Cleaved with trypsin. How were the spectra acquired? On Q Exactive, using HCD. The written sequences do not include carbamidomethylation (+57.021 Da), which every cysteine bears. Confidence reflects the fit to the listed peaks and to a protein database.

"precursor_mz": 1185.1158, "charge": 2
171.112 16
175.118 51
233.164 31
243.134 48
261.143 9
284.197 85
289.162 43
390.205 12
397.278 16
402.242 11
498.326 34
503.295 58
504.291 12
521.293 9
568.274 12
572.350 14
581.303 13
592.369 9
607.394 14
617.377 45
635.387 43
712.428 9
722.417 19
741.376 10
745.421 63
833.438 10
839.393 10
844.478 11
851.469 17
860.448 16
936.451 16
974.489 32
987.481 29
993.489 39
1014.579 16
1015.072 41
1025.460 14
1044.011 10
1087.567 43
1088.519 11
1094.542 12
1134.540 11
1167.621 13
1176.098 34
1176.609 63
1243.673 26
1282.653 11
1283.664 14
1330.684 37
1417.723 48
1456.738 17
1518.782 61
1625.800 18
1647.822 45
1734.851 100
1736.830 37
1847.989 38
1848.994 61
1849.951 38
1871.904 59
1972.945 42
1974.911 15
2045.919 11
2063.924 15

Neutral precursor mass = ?
2368.217 Da, from (m/z − 1.00728) × 2.

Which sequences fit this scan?
AVILTHSETSSGVLNDLETINR (confident)

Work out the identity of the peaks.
{"175.118": "y1", "289.162": "y2", "402.242": "y3", "503.295": "y4", "745.421": "y6", "860.448": "y7", "974.489": "y8", "1087.567": "y9", "1243.673": "y11", "1330.684": "y12", "1417.723": "y13", "1518.782": "y14", "1647.822": "y15", "1734.851": "y16", "1871.904": "y17", "936.451": "y17++", "1972.945": "y18", "171.112": "b2", "284.197": "b3", "397.278": "b4", "498.326": "b5", "635.387": "b6", "722.417": "b7", "851.469": "b8", "1282.653": "b13", "617.377": "b6-H2O", "833.438": "b8-H2O", "1849.951": "b18-NH3", "607.394": "a6", "1176.098": "p-H2O++", "1176.609": "p-NH3++", "243.134": "internal LE", "1283.664": "b13 iso1"}